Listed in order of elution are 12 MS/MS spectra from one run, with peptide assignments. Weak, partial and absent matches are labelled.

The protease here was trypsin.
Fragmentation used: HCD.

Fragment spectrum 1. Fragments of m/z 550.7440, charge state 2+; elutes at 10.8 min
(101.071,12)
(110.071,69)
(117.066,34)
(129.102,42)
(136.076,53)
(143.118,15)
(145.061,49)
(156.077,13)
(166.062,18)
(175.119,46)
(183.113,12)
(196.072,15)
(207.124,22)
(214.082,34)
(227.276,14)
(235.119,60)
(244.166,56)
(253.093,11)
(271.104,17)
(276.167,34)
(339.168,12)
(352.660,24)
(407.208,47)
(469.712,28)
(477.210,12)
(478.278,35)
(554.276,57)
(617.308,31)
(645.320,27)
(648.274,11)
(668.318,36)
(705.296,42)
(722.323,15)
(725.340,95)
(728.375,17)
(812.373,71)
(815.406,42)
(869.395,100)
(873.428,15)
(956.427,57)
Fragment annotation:
| m/z | ion |
|---|---|
| 117.066 | a2 |
| 145.061 | b2 |
| 175.119 | y1 |
| 214.082 | b3-H2O |
| 271.104 | b4-H2O |
| 276.167 | y2 |
| 407.208 | y3 |
| 469.712 | y9-H2O^2+ |
| 554.276 | y4 |
| 668.318 | y5 |
| 725.340 | y6 |
| 812.373 | y7 |
| 869.395 | y8 |
| 956.427 | y9 |
Match: GSSGSGNFMTR
Reliability: 0.99
Mods: none
Precursor error: +1.6 ppm
Explained intensity: 50%
Peptide ends: one end was not made by the enzyme

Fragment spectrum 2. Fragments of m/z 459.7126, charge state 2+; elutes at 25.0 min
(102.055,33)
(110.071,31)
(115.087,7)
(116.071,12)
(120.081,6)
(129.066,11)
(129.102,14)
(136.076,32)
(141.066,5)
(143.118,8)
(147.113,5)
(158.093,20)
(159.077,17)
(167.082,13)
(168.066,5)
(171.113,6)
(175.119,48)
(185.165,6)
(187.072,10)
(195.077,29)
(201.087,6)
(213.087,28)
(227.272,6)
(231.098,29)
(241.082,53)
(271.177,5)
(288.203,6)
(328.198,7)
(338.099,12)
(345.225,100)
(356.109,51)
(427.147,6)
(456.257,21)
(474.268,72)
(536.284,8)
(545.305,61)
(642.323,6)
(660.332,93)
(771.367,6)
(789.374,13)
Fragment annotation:
| m/z | ion |
|---|---|
| 102.055 | a1 |
| 143.118 | int(GL-CO) |
| 158.093 | y1-NH3 |
| 159.077 | int(DA-CO) |
| 171.113 | int(GL) |
| 175.119 | y1 |
| 187.072 | int(DA) |
| 201.087 | int(AE) |
| 231.098 | a2 |
| 241.082 | b2-H2O |
| 271.177 | y2-NH3 |
| 288.203 | y2 |
| 328.198 | y3-NH3 |
| 345.225 | y3 |
| 356.109 | b3-H2O |
| 427.147 | b4-H2O |
| 456.257 | y4-H2O |
| 474.268 | y4 |
| 545.305 | y5 |
| 642.323 | y6-H2O |
| 660.332 | y6 |
| 771.367 | y7-H2O |
| 789.374 | y7 |
Match: EEDAEGLR
Reliability: 0.99
Mods: none
Precursor error: +1.7 ppm
Explained intensity: 75%
Peptide ends: one end was not made by the enzyme

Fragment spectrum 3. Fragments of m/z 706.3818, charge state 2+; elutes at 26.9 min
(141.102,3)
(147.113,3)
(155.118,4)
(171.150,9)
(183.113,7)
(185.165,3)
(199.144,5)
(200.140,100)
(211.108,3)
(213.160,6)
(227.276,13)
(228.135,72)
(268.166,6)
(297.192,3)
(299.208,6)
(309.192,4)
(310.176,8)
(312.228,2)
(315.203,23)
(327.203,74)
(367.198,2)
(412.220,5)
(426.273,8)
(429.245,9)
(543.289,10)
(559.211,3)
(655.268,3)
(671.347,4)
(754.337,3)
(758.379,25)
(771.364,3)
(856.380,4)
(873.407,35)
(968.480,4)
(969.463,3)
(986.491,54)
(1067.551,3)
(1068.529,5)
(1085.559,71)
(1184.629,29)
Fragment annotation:
| m/z | ion |
|---|---|
| 147.113 | y1 |
| 171.150 | int(VV-CO) |
| 185.165 | int(LV-CO) |
| 199.144 | int(VV) |
| 200.140 | a2 |
| 211.108 | b2-NH3 |
| 213.160 | int(LV) |
| 228.135 | b2 |
| 297.192 | y3-H2O |
| 299.208 | a3 |
| 309.192 | b3-H2O |
| 310.176 | b3-NH3 |
| 312.228 | int(LVV) |
| 315.203 | y3 |
| 327.203 | b3 |
| 412.220 | y4-NH3 |
| 426.273 | b4 |
| 429.245 | y4 |
| 543.289 | y5 |
| 671.347 | y6 |
| 758.379 | y7 |
| 856.380 | y8-NH3 |
| 873.407 | y8 |
| 968.480 | y9-H2O |
| 969.463 | y9-NH3 |
| 986.491 | y9 |
| 1067.551 | y10-H2O |
| 1068.529 | y10-NH3 |
| 1085.559 | y10 |
| 1184.629 | y11 |
Match: NLVVLDSQNNPAK
Reliability: 0.99
Mods: none
Precursor error: +1.7 ppm
Explained intensity: 92%
Peptide ends: one end was not made by the enzyme

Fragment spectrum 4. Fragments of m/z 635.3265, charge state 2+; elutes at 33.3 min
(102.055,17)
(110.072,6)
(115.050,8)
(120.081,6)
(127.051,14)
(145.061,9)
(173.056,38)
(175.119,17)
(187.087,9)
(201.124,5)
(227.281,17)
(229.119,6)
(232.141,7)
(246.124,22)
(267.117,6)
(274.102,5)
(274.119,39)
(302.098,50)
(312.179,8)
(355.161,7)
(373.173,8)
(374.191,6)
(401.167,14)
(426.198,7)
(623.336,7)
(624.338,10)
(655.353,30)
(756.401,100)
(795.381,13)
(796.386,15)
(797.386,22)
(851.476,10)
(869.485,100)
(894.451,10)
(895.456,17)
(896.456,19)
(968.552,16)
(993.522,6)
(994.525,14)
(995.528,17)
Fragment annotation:
| m/z | ion |
|---|---|
| 102.055 | immonium E |
| 115.050 | int(GG) |
| 145.061 | a2 |
| 173.056 | b2 |
| 175.119 | y1 |
| 201.124 | int(EV-CO) |
| 229.119 | int(EV) |
| 232.141 | y2 |
| 274.102 | a3 |
| 302.098 | b3 |
| 373.173 | a4 |
| 401.167 | b4 |
| 655.353 | y7 |
| 756.401 | y8 |
| 851.476 | y9-H2O |
| 869.485 | y9 |
| 968.552 | y10 |
Match: GDEVLTN(-17.03)GGLVGR
Reliability: 0.70

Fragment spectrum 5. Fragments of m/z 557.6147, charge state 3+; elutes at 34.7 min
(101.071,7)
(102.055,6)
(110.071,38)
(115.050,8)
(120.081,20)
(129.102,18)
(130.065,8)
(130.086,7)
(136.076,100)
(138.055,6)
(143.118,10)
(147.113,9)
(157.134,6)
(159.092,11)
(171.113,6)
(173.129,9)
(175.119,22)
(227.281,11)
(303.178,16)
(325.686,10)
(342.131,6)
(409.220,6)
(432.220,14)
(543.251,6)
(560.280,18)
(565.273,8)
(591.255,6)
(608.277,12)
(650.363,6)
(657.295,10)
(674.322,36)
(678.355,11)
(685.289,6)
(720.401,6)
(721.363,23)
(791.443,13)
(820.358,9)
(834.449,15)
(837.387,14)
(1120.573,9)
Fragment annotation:
| m/z | ion |
|---|---|
| 101.071 | immonium Q |
| 102.055 | immonium E |
| 110.071 | immonium H |
| 115.050 | b1 |
| 136.076 | immonium Y |
| 143.118 | int(GI-CO) |
| 171.113 | int(GI) |
| 175.119 | y1 |
| 303.178 | y2 |
| 432.220 | y3 |
| 543.251 | y4-NH3 |
| 560.280 | y4 |
| 608.277 | b6 |
| 657.295 | y5-NH3 |
| 674.322 | y5 |
| 721.363 | b7 |
| 820.358 | y6-NH3 |
| 834.449 | b8 |
| 837.387 | y6 |
| 1120.573 | y9 |
Match: (+43.01)-AGIEHGLLYNQEQR
Reliability: 0.85
Mods: carbamylation on the N-terminus
Precursor error: +3.0 ppm
Explained intensity: 68%

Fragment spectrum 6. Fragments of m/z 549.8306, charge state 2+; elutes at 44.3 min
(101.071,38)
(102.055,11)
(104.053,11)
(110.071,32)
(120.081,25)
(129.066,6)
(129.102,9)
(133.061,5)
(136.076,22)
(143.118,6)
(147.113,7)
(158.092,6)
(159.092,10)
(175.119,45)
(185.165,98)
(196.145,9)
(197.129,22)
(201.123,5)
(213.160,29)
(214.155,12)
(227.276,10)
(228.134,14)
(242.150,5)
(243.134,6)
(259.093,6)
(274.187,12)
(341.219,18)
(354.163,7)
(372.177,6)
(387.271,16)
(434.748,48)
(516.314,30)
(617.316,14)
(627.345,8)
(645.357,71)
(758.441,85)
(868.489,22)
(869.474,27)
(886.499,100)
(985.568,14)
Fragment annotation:
| m/z | ion |
|---|---|
| 101.071 | immonium Q |
| 102.055 | immonium E |
| 158.092 | y1-NH3 |
| 175.119 | y1 |
| 185.165 | a2 |
| 213.160 | b2 |
| 214.155 | int(QI-CO) |
| 228.134 | int(VQ) |
| 242.150 | int(QI) |
| 243.134 | int(IE) |
| 259.093 | int(EE) |
| 274.187 | y2 |
| 341.219 | b3 |
| 354.163 | int(IEE-H2O) |
| 372.177 | int(IEE) |
| 387.271 | y3 |
| 434.748 | y7-H2O^2+ |
| 516.314 | y4 |
| 627.345 | y5-H2O |
| 645.357 | y5 |
| 758.441 | y6 |
| 868.489 | y7-H2O |
| 869.474 | y7-NH3 |
| 886.499 | y7 |
| 985.568 | y8 |
Match: LVQIEELVR
Reliability: 0.99
Mods: none
Precursor error: +2.0 ppm
Explained intensity: 79%
Peptide ends: one end was not made by the enzyme

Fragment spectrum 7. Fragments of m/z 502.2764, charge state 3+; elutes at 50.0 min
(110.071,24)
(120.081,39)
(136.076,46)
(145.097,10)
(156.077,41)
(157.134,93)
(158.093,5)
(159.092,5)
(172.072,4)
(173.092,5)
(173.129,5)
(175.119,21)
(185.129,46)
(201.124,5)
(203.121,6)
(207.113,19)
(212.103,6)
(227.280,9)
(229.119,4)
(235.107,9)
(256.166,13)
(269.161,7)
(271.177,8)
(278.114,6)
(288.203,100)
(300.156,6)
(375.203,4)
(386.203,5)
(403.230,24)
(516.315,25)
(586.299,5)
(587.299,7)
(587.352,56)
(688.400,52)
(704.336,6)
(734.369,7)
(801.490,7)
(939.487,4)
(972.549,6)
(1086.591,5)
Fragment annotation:
| m/z | ion |
|---|---|
| 136.076 | immonium Y |
| 145.097 | int(TA-CO) |
| 157.134 | a2 |
| 158.093 | y1-NH3 |
| 172.072 | int(NG) |
| 173.092 | int(TA) |
| 175.119 | y1 |
| 185.129 | b2 |
| 201.124 | int(LD-CO) |
| 207.113 | int(AY-CO) |
| 229.119 | int(LD) |
| 235.107 | int(AY) |
| 256.166 | b3 |
| 271.177 | y2-NH3 |
| 278.114 | int(YN) |
| 288.203 | y2 |
| 300.156 | int(ALD) |
| 386.203 | y3-NH3 |
| 403.230 | y3 |
| 516.315 | y4 |
| 587.352 | y5 |
| 688.400 | y6 |
| 704.336 | b7 |
| 801.490 | y7 |
| 972.549 | y9 |
| 1086.591 | y10 |
Match: ALAYNGNLTALDLR
Reliability: 0.99
Mods: none
Precursor error: +1.9 ppm
Explained intensity: 78%
Peptide ends: one end was not made by the enzyme

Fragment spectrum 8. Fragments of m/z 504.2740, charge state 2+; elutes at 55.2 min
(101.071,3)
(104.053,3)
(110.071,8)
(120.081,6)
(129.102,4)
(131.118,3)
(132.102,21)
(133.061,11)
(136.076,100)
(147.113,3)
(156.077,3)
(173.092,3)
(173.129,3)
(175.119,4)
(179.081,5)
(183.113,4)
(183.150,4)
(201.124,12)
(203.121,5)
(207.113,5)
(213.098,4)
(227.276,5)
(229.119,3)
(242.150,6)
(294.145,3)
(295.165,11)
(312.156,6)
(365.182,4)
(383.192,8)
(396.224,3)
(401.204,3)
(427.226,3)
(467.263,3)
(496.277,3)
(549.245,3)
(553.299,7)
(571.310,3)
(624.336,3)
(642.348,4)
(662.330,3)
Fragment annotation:
| m/z | ion |
|---|---|
| 132.102 | y1 |
| 136.076 | immonium Y |
| 173.092 | int(TA) |
| 201.124 | a2 |
| 229.119 | b2 |
| 242.150 | int(ALG) |
| 295.165 | y2 |
| 312.156 | b3-H2O |
| 383.192 | b4-H2O |
| 401.204 | b4 |
| 496.277 | b5-H2O |
| 553.299 | b6-H2O |
| 571.310 | b6 |
| 624.336 | b7-H2O |
| 642.348 | b7 |
Match: EVTALGAAYL
Reliability: 0.99
Mods: none
Precursor error: -0.1 ppm
Explained intensity: 64%
Peptide ends: one end was not made by the enzyme

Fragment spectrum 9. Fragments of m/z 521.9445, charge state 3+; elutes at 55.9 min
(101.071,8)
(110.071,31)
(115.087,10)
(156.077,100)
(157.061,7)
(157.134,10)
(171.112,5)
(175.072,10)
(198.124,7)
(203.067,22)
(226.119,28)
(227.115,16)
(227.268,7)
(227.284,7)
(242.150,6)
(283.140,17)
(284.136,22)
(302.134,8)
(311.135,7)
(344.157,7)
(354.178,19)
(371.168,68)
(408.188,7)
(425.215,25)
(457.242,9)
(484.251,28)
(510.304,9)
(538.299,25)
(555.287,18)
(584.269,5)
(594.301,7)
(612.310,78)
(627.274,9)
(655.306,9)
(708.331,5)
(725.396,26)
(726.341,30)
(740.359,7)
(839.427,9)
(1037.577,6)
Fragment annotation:
| m/z | ion |
|---|---|
| 101.071 | immonium Q |
| 110.071 | immonium H |
| 156.077 | y1 |
| 171.112 | int(LG) |
| 175.072 | a2 |
| 198.124 | int(PQ-CO) |
| 203.067 | b2 |
| 226.119 | int(PQ) |
| 227.115 | y2 |
| 242.150 | int(LGA) |
| 283.140 | int(PQG) |
| 284.136 | y3 |
| 302.134 | b3 |
| 354.178 | int(PQGA) |
| 371.168 | y4 |
| 425.215 | int(PQGAA) |
| 484.251 | y5 |
| 538.299 | int(PQGAAI) |
| 555.287 | y6 |
| 584.269 | b6 |
| 594.301 | y7-H2O |
| 612.310 | y7 |
| 655.306 | b7 |
| 708.331 | b8-H2O |
| 725.396 | y8 |
| 726.341 | b8 |
| 839.427 | b9 |
| 1037.577 | y12 |
Match: SDVPQGAAILGAISGAH
Reliability: 0.99
Mods: none
Precursor error: +4.1 ppm
Explained intensity: 87%
Peptide ends: one end was not made by the enzyme

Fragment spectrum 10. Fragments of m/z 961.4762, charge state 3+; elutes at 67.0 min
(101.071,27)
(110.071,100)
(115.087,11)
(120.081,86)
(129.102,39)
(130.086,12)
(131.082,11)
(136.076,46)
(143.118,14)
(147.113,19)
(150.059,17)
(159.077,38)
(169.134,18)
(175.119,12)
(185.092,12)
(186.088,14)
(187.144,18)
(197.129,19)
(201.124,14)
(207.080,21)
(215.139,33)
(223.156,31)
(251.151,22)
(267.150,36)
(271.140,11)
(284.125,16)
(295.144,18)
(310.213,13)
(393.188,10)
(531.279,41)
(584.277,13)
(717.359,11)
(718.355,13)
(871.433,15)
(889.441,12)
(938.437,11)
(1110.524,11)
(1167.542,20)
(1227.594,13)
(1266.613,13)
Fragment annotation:
| m/z | ion |
|---|---|
| 101.071 | immonium Q |
| 110.071 | immonium H |
| 136.076 | immonium Y |
| 150.059 | y1 |
| 207.080 | y2 |
| 393.188 | b4 |
| 584.277 | b12^2+ |
| 718.355 | b7 |
| 938.437 | b9 |
| 1110.524 | b11 |
| 1167.542 | b12 |
| 1266.613 | b13 |
Match: TPGHPEVGYTAGVETTTGPLGQGIANAVGM
Reliability: 0.90
Mods: none
Precursor error: +5.3 ppm
Explained intensity: 33%
Peptide ends: one end was not made by the enzyme

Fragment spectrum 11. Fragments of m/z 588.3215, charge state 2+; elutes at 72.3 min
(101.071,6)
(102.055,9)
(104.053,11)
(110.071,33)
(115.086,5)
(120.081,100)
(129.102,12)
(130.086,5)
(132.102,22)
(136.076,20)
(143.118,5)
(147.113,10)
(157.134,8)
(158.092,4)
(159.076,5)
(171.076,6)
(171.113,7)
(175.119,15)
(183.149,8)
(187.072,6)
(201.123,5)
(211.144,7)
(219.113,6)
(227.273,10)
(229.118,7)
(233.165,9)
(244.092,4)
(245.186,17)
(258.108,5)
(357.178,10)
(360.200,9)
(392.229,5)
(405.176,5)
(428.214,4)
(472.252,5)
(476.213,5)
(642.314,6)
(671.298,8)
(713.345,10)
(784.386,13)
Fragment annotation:
| m/z | ion |
|---|---|
| 102.055 | immonium E |
| 120.081 | immonium F |
| 132.102 | y1 |
| 143.118 | a2 |
| 159.076 | int(GE-CO) |
| 171.113 | b2 |
| 187.072 | int(GE) |
| 201.123 | int(EV-CO) |
| 219.113 | int(AF) |
| 229.118 | int(EV) |
| 244.092 | int(GGE) |
| 245.186 | y2 |
| 258.108 | int(ADA) |
| 357.178 | b4 |
| 405.176 | int(DAAF) |
| 642.314 | b7 |
| 713.345 | b8 |
| 784.386 | b9 |
Match: LGGEVADAAFII
Reliability: 0.99
Mods: none
Precursor error: +4.3 ppm
Explained intensity: 54%
Peptide ends: one end was not made by the enzyme

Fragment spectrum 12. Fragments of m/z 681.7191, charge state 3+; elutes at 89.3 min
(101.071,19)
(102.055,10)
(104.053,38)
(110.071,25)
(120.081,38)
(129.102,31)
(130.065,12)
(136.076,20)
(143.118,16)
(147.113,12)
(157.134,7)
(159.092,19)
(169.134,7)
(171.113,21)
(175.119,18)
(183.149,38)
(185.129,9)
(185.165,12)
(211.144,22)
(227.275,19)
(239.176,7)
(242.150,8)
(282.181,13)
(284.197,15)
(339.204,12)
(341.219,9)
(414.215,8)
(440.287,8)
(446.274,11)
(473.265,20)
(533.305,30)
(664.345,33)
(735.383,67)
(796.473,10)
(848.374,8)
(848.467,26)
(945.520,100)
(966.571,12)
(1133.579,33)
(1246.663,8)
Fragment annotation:
| m/z | ion |
|---|---|
| 104.053 | immonium M |
| 143.118 | a2 |
| 157.134 | int(AI-CO) |
| 159.092 | immonium W |
| 171.113 | b2 |
| 175.119 | y1 |
| 183.149 | int(PL-CO) |
| 185.129 | int(AI) |
| 211.144 | int(PL) |
| 282.181 | int(PLA) |
| 284.197 | b3 |
| 341.219 | int(AIVG) |
| 414.215 | int(GLGW) |
| 440.287 | b5 |
| 446.274 | y4 |
| 473.265 | y9^2+ |
| 533.305 | y5 |
| 664.345 | y6 |
| 735.383 | y7 |
| 796.473 | b8 |
| 848.467 | y8 |
| 945.520 | y9 |
| 966.571 | b10 |
| 1133.579 | y11 |
| 1246.663 | y12 |
Match: VAIVGLGWLGMPLAMSLSAR selected as M+1
Reliability: 0.99
Mods: none
Explained intensity: 71%